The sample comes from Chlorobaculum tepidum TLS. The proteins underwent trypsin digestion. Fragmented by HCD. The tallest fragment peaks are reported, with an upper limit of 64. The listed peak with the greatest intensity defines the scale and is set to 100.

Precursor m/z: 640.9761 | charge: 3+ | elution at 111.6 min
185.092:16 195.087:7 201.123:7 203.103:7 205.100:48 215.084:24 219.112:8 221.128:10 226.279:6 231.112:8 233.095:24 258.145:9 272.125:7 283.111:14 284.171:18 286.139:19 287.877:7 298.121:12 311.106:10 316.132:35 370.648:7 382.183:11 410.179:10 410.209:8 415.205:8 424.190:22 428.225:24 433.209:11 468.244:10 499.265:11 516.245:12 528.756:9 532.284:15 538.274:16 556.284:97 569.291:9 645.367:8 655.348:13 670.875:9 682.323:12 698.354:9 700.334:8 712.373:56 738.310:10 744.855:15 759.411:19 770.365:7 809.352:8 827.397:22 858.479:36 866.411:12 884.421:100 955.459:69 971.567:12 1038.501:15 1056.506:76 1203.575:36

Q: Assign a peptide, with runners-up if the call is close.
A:
  MTTVDGLFTAGDGVGASGHK (0.99)

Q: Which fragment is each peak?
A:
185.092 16 internal TT-H2O
195.087 7 internal GH
201.123 7 internal TV
203.103 7 internal TT
205.100 48 a2
215.084 24 b2-H2O
219.112 8 unknown
221.128 10 unknown
226.279 6 unknown
231.112 8 unknown
233.095 24 b2
258.145 9 unknown
272.125 7 internal VDG
283.111 14 unknown
284.171 18 y2
286.139 19 internal DGL
287.877 7 unknown
298.121 12 unknown
311.106 10 unknown
316.132 35 b3-H2O
370.648 7 unknown
382.183 11 unknown
410.179 10 unknown
410.209 8 unknown
415.205 8 b4-H2O
424.190 22 unknown
428.225 24 y4
433.209 11 b4
468.244 10 unknown
499.265 11 y5
516.245 12 unknown
528.756 9 y12++
532.284 15 unknown
538.274 16 y6-H2O
556.284 97 y6
569.291 9 unknown
645.367 8 unknown
655.348 13 y7
670.875 9 unknown
682.323 12 unknown
698.354 9 unknown
700.334 8 b7-H2O
712.373 56 y8
738.310 10 unknown
744.855 15 y16++
759.411 19 unknown
770.365 7 unknown
809.352 8 unknown
827.397 22 y9
858.479 36 unknown
866.411 12 y10-H2O
884.421 100 y10
955.459 69 y11
971.567 12 unknown
1038.501 15 y12-H2O
1056.506 76 y12
1203.575 36 y13
Probably co-isolated: M(ox)YLVNLGVSGGR (2+), giving b2 = 311.106 | b3 = 424.190 | y6 = 532.284 | y7 = 645.367 | y8 = 759.411 | y9 = 858.479 | y10 = 971.567